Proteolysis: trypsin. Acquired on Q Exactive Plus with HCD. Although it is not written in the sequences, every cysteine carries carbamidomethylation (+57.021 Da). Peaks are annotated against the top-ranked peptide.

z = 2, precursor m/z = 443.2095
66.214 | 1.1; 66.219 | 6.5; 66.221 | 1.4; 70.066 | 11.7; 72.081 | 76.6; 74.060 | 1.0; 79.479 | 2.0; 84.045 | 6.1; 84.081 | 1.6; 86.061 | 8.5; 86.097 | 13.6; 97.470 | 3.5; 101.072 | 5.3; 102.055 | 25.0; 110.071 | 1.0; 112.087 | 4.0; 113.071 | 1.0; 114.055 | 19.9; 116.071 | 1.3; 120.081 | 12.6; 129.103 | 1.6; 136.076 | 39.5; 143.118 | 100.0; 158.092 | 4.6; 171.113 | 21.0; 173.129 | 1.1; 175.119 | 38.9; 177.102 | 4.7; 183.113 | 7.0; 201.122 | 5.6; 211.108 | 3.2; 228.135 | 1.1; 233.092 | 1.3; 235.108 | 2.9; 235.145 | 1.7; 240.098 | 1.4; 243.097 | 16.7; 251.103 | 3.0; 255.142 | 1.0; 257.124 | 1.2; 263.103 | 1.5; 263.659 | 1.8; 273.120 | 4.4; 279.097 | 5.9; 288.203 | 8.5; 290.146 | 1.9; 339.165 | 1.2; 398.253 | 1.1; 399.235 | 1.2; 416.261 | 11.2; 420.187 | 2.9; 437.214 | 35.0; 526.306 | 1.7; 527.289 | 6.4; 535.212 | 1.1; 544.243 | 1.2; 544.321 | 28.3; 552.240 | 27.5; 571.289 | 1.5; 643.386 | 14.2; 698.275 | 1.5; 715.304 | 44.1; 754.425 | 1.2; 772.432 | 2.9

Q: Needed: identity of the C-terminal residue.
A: Arginine, symbol R.

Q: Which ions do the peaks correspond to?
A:
y1: 175.119
y2: 290.146
y3: 437.214
y4: 552.240
y5: 715.304
b2: 171.113
y1-NH3: 158.092
y2-NH3: 273.120
y3-NH3: 420.187
y4-NH3: 535.212
y5-NH3: 698.275
a2: 143.118
DF-CO internal: 235.108
YD-CO internal: 251.103
DF internal: 263.103
YD internal: 279.097
V immonium: 72.081
R-NH3 immonium: 112.087
F immonium: 120.081
Y immonium: 136.076

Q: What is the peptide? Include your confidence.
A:
* AVYDFDR, probability 99%

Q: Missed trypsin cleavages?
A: No site was missed.